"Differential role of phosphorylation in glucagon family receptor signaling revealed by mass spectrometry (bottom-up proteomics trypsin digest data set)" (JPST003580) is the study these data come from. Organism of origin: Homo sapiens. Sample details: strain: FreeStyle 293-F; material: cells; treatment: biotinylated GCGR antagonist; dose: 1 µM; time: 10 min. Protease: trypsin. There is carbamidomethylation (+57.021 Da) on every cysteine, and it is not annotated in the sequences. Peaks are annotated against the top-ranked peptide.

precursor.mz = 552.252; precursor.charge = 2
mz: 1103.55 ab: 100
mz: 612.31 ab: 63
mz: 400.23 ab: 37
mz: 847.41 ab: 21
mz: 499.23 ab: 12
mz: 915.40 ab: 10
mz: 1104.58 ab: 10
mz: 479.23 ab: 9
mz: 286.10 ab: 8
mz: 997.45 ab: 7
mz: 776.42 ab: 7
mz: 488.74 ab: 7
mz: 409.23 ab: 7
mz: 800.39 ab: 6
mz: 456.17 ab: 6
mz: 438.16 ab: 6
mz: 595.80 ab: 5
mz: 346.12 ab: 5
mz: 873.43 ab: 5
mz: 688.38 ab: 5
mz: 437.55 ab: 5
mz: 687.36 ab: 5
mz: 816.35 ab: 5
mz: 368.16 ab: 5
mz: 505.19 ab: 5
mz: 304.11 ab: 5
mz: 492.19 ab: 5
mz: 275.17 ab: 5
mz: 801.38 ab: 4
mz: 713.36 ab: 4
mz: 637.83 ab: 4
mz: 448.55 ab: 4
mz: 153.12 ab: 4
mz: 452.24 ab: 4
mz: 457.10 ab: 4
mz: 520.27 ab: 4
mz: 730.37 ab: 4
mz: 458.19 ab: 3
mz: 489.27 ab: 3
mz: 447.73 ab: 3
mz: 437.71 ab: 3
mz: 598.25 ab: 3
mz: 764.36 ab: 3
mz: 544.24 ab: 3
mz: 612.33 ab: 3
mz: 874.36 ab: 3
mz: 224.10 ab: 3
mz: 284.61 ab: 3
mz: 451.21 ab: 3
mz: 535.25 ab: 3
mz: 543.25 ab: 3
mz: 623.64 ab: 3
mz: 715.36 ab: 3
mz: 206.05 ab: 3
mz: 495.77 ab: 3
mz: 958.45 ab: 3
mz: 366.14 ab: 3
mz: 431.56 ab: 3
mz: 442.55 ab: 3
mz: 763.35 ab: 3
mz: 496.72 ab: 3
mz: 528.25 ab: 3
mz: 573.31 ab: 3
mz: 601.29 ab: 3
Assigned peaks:
y3 +PQR: 400.23
y5 +PD: 612.31
y6 +T: 713.36
y7 +S: 800.39
y8 +D: 915.40
b3 +TSD: 304.11
b5 +ST: 492.19
b3-H2O: 286.10
parent-H2O^2: 543.25
Proposed peptide: TSDSTPDPQR, confident
Modified residues: none; Formula: C43H70N14O20; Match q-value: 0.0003; Source protein: Nuclear pore complex protein Nup98-Nup96 (NUP98, P52948); Location: 1768-1777; Protein's organism: Homo sapiens